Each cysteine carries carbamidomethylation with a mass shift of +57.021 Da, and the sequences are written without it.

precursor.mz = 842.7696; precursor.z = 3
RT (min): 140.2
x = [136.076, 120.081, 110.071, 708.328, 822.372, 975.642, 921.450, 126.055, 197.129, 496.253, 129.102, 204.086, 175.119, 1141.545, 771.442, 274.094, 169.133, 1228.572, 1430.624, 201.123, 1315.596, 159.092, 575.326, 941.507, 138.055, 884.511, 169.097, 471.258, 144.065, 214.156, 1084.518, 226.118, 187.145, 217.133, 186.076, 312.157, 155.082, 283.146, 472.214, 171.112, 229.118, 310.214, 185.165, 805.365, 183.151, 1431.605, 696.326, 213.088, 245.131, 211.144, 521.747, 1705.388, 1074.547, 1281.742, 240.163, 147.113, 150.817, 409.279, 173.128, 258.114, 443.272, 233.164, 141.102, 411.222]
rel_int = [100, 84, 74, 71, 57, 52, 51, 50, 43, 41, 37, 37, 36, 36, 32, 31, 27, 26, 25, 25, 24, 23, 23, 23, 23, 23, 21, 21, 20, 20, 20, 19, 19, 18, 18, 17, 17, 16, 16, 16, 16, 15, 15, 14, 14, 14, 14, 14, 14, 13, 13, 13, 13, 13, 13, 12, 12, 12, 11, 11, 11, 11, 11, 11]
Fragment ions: 175.119 is y1, 496.253 is y4, 708.328 is y6, 822.372 is y7, 921.450 is y8, 1084.518 is y9, 1141.545 is y10, 1228.572 is y11, 1315.596 is y12, 1430.624 is y13, 575.326 is b5, 771.442 is b7, 884.511 is b8, 214.156 is a2, 310.214 is PVL internal, 409.279 is PVLV internal, 136.076 is imm Y
Putative peptide: QIGLYPVLVIDSSGYVNPN[+0.9840]YTGR
Confidence: high, 98%
PTMs: deamidation on N19
Theoretical neutral mass: 2525.2802 Da
Precursor mass error: +2.7 ppm
Intensity explained: 37%
Bonds covered: 13 of 22
Protein match: Polymeric immunoglobulin receptor (PIGR, P01833)
Location: 168-190
Residues whose order the peaks leave open: Q1-Y5, P6-V7, V9-I10, P18-N19, Y20-G22

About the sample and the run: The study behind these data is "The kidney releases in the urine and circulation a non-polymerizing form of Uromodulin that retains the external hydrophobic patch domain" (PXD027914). Organism of origin: Homo sapiens. Conditions of this sample: material: urine; method: Orbitrap Exploris 480, FAIMS 3 compensation voltages, 180 min gradient. Protease used: trypsin. Fragment ions were generated by HCD.